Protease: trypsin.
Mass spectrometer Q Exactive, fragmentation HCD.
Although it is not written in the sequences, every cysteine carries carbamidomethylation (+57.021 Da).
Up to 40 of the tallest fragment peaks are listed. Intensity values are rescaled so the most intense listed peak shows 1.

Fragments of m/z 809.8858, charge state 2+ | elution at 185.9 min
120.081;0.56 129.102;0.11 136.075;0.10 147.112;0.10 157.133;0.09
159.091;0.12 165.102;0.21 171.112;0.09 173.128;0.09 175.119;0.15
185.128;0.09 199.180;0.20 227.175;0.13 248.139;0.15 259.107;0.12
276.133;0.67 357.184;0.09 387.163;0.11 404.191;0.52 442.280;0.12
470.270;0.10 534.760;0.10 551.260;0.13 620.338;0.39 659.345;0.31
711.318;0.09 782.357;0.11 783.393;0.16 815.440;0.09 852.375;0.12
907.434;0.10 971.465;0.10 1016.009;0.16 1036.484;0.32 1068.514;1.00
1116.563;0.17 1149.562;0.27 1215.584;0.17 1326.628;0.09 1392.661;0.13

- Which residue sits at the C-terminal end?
  Lysine, K.

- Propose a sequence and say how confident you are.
  FQQFPGMYPTFAGK
Certainty: 99%

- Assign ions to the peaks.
  120.081 imm(F), 129.102 y1-18, 136.075 imm(Y), 147.112 y1, 248.139 a2, 259.107 b2-17, 276.133 b2, 387.163 b3-17, 404.191 b3, 534.760 y10^2, 551.260 b4, 620.338 y6, 783.393 y7, 971.465 y9, 1068.514 y10, 1215.584 y11